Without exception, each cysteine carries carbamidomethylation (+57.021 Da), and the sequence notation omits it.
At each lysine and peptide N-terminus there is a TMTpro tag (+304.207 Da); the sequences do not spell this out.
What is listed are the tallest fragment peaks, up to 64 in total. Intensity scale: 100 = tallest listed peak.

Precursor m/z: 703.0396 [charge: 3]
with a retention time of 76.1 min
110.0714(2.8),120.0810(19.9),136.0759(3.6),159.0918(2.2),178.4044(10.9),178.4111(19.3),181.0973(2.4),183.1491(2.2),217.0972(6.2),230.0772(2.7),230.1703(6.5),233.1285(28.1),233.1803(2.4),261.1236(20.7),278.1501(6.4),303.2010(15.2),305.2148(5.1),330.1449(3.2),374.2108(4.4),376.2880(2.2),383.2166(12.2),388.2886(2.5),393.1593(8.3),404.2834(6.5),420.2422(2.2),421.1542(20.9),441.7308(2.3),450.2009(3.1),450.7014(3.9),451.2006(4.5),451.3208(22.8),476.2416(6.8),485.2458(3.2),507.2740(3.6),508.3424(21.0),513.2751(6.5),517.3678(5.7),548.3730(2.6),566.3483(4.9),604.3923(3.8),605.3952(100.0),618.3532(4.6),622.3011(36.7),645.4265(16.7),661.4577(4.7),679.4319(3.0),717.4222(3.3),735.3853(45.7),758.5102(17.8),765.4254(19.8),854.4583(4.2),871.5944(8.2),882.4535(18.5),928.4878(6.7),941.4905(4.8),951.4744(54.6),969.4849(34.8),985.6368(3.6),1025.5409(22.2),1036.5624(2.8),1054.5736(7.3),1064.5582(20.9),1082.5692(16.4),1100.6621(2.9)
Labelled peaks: 451.3208 -> y1 +K; 508.3424 -> y2 +G; 605.3952 -> y3 +P; 303.2010 -> y3++; 765.4254 -> y4 +C; 383.2166 -> y4++; 928.4878 -> y5 +Y; 1025.5409 -> y6 +P; 513.2751 -> y6++; 507.2740 -> b2 +SD; 622.3011 -> b3 +D; 735.3853 -> b4 +L; 882.4535 -> b5 +F; 969.4849 -> b6 +S; 1082.5692 -> b7 +L; 951.4744 -> b6-H2O; 1064.5582 -> b7-H2O; 854.4583 -> a5; 941.4905 -> a6; 1054.5736 -> a7; 233.1285 -> int PY-CO; 261.1236 -> int PY; 374.2108 -> int LPY; 421.1542 -> int PYC; 120.0810 -> imm. F; 136.0759 -> imm. Y; 305.2148 -> whole tag
Candidates, best first:
- SDDLFSLPYCPGK | confident
Calculated monoisotopic mass: 2106.0953 Da
Precursor mass error: +0.8 ppm
Matched intensity: 75%
Peptide ends: one end was not made by the enzyme

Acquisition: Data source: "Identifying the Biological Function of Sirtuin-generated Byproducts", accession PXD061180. Species: Homo sapiens. Experimental condition: strain: HCT116; material: cell lysate; extract: soluble fraction after 48-58 °C heat gradient; multiplexed treatments: water control, O-acetyl-ADP-ribose, ADP-ribose, nicotinamide, NAD, AMP (1 mM each). The protease used was trypsin. Fragmentation was carried out by HCD, with Orbitrap Fusion Lumos as the instrument.